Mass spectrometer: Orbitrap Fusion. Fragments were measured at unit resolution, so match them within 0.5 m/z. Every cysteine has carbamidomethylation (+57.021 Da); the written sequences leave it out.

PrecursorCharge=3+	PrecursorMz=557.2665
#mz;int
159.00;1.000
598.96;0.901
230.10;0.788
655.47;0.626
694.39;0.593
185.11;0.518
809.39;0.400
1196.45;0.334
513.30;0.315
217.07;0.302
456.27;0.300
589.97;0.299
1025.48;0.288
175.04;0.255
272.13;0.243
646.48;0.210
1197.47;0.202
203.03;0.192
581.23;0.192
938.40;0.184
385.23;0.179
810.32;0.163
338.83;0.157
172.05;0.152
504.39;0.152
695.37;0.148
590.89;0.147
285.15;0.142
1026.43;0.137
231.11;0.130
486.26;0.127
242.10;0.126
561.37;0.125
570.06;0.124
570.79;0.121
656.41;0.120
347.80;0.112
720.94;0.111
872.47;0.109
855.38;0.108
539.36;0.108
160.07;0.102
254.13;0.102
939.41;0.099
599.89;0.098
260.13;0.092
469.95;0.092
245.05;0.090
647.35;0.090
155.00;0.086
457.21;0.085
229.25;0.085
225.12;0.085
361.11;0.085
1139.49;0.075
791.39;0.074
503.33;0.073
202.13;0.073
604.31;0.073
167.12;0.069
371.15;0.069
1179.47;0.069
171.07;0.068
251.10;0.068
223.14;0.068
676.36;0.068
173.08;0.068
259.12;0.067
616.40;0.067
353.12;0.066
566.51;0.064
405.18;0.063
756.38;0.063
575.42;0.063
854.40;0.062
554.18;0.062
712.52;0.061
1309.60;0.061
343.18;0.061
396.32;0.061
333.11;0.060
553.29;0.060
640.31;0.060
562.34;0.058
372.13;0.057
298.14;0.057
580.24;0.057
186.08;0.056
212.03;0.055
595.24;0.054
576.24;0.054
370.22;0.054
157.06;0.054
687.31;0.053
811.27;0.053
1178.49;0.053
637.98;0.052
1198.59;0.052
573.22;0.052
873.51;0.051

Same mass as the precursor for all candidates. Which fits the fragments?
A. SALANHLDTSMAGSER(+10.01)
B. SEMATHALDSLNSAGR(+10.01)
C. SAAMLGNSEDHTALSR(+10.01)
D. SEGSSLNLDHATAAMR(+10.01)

SAAMLGNSEDHTALSR(+10.01), choice C.

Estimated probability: 0.99
Fragment matches: 159.00 (b2+) | 167.12 (y1-H2O+) | 185.11 (y1+) | 202.13 (a3+) | 212.03 (b3-H2O+) | 230.10 (b3+) | 254.13 (y2-H2O+) | 272.13 (y2+) | 333.11 (a4+) | 347.80 (y6++) | 361.11 (b4+) | 385.23 (y3+) | 405.18 (y7++) | 456.27 (y4+) | 457.21 (y4+ isotope) | 469.95 (y8++) | 504.39 (y9-H2O++) | 513.30 (y9++) | 539.36 (y5-H2O+) | 561.37 (y10-H2O++) | 589.97 (y11-H2O++) | 598.96 (y11++) | 646.48 (y12-H2O++) | 655.47 (y12++) | 676.36 (y6-H2O+) | 694.39 (y6+) | 695.37 (y6+ isotope) | 720.94 (y13++) | 756.38 (y14++) | 791.39 (y7-H2O+) | 809.39 (y7+) | 810.32 (y7+ isotope) | 938.40 (y8+) | 939.41 (y8+ isotope) | 1025.48 (y9+) | 1026.43 (y9+ isotope) | 1139.49 (y10+) | 1178.49 (y11-H2O+) | 1179.47 (y11-NH3+) | 1196.45 (y11+) | 1197.47 (y11+ isotope) | 1309.60 (y12+)